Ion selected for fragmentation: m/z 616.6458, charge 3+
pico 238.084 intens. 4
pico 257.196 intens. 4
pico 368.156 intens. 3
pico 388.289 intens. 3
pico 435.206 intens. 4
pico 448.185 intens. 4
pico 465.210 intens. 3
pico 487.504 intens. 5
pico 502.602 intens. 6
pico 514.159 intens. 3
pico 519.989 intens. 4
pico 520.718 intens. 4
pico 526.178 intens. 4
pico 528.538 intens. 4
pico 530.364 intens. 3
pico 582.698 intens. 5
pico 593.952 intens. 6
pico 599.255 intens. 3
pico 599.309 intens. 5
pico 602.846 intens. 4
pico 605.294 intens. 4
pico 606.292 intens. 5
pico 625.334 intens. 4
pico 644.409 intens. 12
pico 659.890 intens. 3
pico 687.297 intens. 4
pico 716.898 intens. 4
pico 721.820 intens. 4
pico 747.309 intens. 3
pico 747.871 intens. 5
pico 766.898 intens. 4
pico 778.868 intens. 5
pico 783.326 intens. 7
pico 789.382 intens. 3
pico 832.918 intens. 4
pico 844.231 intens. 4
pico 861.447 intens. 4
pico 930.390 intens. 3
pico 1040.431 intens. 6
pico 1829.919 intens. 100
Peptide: QGDDDLREQFNAAIKK
Confidence: 90%
Modified residues: none
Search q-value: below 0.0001
Source protein: Amino acid ABC transporter, periplasmic amino acid-binding protein (BruAb2_0594, Q578C7)
Residues: 222-237
Measured neutral mass: 1846.916 Da
Order not fixed by the main ion series: Q1-D4, D5-L6, R7-E8, Q9-F10, I14-K16
Assignments:
pico 238.084 intens. 4 <?>
pico 257.196 intens. 4 <y_2-H2O>
pico 368.156 intens. 3 <?>
pico 388.289 intens. 3 <y_3>
pico 435.206 intens. 4 <?>
pico 448.185 intens. 4 <?>
pico 465.210 intens. 3 <b_8++>
pico 487.504 intens. 5 <?>
pico 502.602 intens. 6 <?>
pico 514.159 intens. 3 <?>
pico 519.989 intens. 4 <?>
pico 520.718 intens. 4 <b_9-NH3++>
pico 526.178 intens. 4 <?>
pico 528.538 intens. 4 <?>
pico 530.364 intens. 3 <y_5>
pico 582.698 intens. 5 <?>
pico 593.952 intens. 6 <?>
pico 599.255 intens. 3 <?>
pico 599.309 intens. 5 <?>
pico 602.846 intens. 4 <y_10++>
pico 605.294 intens. 4 <?>
pico 606.292 intens. 5 <?>
pico 625.334 intens. 4 <?>
pico 644.409 intens. 12 <y_6>
pico 659.890 intens. 3 <?>
pico 687.297 intens. 4 <?>
pico 716.898 intens. 4 <y_12++>
pico 721.820 intens. 4 <b_13-H2O++>
pico 747.309 intens. 3 <?>
pico 747.871 intens. 5 <?>
pico 766.898 intens. 4 <?>
pico 778.868 intens. 5 <?>
pico 783.326 intens. 7 <b_7-NH3>
pico 789.382 intens. 3 <?>
pico 832.918 intens. 4 <?>
pico 844.231 intens. 4 <?>
pico 861.447 intens. 4 <?>
pico 930.390 intens. 3 <?>
pico 1040.431 intens. 6 <b_9-NH3>
pico 1829.919 intens. 100 <?>

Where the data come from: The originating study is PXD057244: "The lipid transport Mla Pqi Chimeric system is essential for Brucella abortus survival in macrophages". The analysed material came from Brucella abortus. Cells lysed with DDM buffer and sonicated; avidin blocking; MpcA-StrepTag affinity purification on MagStrep XT beads; FASP tryptic digestion; LC-MS/MS on a timsTOF Pro. The sample: material: cell lysate; extract: Strep-tag affinity pull-down of MpcA (MagStrep XT beads). Protease for the digest: trypsin. The mass spectrometer used for acquisition was timsTOF Pro.